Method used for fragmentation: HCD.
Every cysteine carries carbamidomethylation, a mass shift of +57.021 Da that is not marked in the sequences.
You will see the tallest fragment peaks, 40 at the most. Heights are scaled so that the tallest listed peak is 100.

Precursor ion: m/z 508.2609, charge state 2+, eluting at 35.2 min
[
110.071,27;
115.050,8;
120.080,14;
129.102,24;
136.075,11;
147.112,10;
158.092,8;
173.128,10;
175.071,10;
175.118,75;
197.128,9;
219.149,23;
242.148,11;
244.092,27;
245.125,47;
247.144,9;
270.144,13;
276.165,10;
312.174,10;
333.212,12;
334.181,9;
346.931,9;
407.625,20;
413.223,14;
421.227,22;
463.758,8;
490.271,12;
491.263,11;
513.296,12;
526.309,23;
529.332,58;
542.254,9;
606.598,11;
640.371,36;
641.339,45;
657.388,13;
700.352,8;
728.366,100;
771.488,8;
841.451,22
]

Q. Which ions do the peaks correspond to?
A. {"175.12": "y1 +R", "312.17": "y2 +H", "413.22": "y3 +T", "526.31": "y4 +L", "641.34": "y5 +D", "728.37": "y6 +S", "841.45": "y7 +L", "421.23": "y7++", "175.07": "b2 +SS", "158.09": "y1-NH3", "270.14": "b3-H2O", "110.07": "H immonium"}

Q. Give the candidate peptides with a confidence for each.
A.
#1 SSLSDLTHR | very high, 99%

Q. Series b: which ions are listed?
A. b2.

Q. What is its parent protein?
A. Early estrogen-induced gene 1 protein (EEIG1, Q5T9C2), residues 250 to 258.